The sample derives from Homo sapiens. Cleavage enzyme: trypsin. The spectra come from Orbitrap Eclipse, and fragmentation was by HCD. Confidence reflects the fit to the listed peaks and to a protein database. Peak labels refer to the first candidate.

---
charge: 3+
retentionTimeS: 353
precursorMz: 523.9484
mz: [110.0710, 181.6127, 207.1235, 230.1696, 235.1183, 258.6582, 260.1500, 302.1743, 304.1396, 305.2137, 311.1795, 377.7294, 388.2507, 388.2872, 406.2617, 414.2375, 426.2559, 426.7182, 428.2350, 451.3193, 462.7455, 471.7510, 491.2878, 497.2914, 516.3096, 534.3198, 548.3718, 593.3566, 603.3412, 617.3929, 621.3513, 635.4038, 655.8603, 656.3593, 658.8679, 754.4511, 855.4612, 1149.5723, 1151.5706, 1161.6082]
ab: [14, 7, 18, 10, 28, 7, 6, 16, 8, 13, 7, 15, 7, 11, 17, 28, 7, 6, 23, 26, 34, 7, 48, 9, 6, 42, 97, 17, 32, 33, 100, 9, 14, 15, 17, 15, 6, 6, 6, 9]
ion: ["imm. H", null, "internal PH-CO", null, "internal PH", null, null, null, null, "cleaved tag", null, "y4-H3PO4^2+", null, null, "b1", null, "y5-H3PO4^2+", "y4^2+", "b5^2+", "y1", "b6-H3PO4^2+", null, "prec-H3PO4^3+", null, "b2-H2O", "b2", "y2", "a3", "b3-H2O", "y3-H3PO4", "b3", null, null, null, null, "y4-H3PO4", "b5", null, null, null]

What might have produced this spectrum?
(tmtpro)-TQSPHS(ph)PK(tmtpro)
Match confidence: 99%

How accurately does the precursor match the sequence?
Theoretical m/z 523.9476; mass error +1.6 ppm.